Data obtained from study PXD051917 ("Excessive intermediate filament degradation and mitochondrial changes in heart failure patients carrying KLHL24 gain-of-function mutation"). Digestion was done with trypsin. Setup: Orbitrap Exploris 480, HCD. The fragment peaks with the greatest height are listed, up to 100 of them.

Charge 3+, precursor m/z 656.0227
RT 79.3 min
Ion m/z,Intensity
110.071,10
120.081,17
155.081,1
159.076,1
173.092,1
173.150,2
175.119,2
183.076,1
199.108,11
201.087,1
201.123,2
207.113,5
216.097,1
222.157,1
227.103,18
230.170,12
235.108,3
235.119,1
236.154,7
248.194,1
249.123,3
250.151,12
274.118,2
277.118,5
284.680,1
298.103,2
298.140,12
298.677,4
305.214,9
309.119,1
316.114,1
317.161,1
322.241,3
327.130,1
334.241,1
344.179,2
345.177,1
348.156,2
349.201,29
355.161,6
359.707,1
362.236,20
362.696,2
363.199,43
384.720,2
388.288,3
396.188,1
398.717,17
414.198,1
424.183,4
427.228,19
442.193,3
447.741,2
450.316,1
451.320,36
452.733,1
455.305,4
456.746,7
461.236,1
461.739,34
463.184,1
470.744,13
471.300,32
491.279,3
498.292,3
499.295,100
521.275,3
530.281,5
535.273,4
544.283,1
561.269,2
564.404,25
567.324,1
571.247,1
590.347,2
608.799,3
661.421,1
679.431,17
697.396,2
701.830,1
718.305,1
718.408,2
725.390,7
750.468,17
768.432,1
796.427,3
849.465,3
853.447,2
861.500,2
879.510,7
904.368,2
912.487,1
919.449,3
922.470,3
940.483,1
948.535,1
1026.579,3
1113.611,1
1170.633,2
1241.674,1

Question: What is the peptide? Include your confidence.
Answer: (+304.21)-GHPEAGSFEADLK(+304.21)
Probability correct: 0.99

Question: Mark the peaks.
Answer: 451.320 [y1 +K(+304.21)], 564.404 [y2 +L], 679.431 [y3 +D], 750.468 [y4 +A], 879.510 [y5 +E], 1026.579 [y6 +F], 1113.611 [y7 +S], 1170.633 [y8 +G], 1241.674 [y9 +A], 362.236 [b1 +(+304.21)-G], 499.295 [b2 +H], 250.151 [b2^2], 298.677 [b3^2 +P], 725.390 [b4 +E], 363.199 [b4^2], 796.427 [b5 +A], 398.717 [b5^2], 853.447 [b6 +G], 427.228 [b6^2], 940.483 [b7 +S], 470.744 [b7^2], 544.283 [b8^2 +F], 608.799 [b9^2 +E], 701.830 [b11^2 +AD], 661.421 [y3-H2O], 861.500 [y5-H2O], 922.470 [b7-H2O], 461.739 [b7-H2O^2], 535.273 [b8-H2O^2], 334.241 [a1], 471.300 [a2], 697.396 [a4], 768.432 [a5], 912.487 [a7], 173.092 [EA-CO internal], 183.076 [EA-H2O internal], 199.108 [PE-CO internal], 201.087 [EA internal], 207.113 [SF-CO internal], 216.097 [AGS internal], 227.103 [PE internal], 235.108 [SF internal], 235.119 [HP internal], 249.123 [FE-CO internal], 277.118 [FE internal], 298.103 [EAD-H2O internal], 298.140 [PEA internal], 316.114 [EAD internal], 348.156 [FEA internal], 355.161 [PEAG internal], 442.193 [PEAGS internal], 463.184 [FEAD internal], 110.071 [imm H], 120.081 [imm F], 305.214 [whole tag]

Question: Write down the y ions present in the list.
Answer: y1, y2, y3, y4, y5, y6, y7, y8 and y9.

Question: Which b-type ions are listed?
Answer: b1, b2, b3, b4, b5, b6, b7, b8, b9 and b11.